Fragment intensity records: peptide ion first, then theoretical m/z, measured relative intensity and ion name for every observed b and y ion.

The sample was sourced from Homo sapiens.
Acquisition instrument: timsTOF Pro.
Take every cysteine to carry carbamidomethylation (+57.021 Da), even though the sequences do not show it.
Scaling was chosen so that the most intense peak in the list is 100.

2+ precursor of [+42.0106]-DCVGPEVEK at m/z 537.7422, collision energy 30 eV
- 276.155:10.5 y2
- 318.075:10.5 b2
- 375.224:11.6 y3
- 417.144:10.1 b3
- 474.165:7.4 b4
- 504.266:12.8 y4
- 571.218:8.3 b5
- 601.319:42.7 y5
- 658.341:100.0 y6
- 700.261:12.3 b6
- 757.409:39.8 y7
- 917.440:11.6 y8
- 928.372:2.2 b8

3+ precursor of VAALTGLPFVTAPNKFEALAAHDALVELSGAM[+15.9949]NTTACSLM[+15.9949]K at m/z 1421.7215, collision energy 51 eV
- 456.282:66.7 b5
- 494.264:66.7 y4
- 513.303:34.8 b6
- 626.387:100.0 b7
- 870.508:17.4 b9
- 1091.003:89.8 y20 2+
- 1316.564:47.8 y12
- 1561.751:68.1 y29 2+

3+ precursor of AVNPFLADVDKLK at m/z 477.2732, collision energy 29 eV
- 260.197:6.6 y2
- 285.156:40.8 b3
- 301.697:37.5 y5 2+
- 359.211:41.5 y6 2+
- 382.208:40.1 b4
- 388.292:53.3 y3
- 394.729:86.9 y7 2+
- 451.271:56.6 y8 2+
- 503.319:100.0 y4
- 524.805:54.0 y9 2+
- 529.277:40.8 b5
- 573.332:67.1 y10 2+
- 602.387:61.2 y5
- 630.353:36.8 y11 2+
- 642.353:30.9 b12 2+
- 642.361:34.2 b6
- 717.414:54.6 y6
- 788.451:69.1 y7
- 901.535:25.7 y8
- 1048.604:71.0 y9

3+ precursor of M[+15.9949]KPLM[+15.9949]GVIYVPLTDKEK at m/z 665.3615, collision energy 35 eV
- 395.204:7.1 b7 2+
- 404.250:49.7 y3
- 415.735:59.2 y7 2+
- 451.746:34.9 b8 2+
- 486.274:33.1 b4
- 519.277:43.8 y4
- 533.277:50.3 b9 2+
- 620.325:65.7 y5
- 633.310:35.5 b5
- 690.331:41.4 b6
- 733.409:13.6 y6
- 789.400:26.0 b7
- 811.447:21.3 y14 2+
- 830.462:100.0 y7
- 859.974:17.7 y15 2+
- 902.484:16.0 b8
- 929.530:34.3 y8
- 1065.547:20.7 b9
- 1092.594:15.4 y9
- 1164.616:12.4 b10
- 1205.678:27.8 y10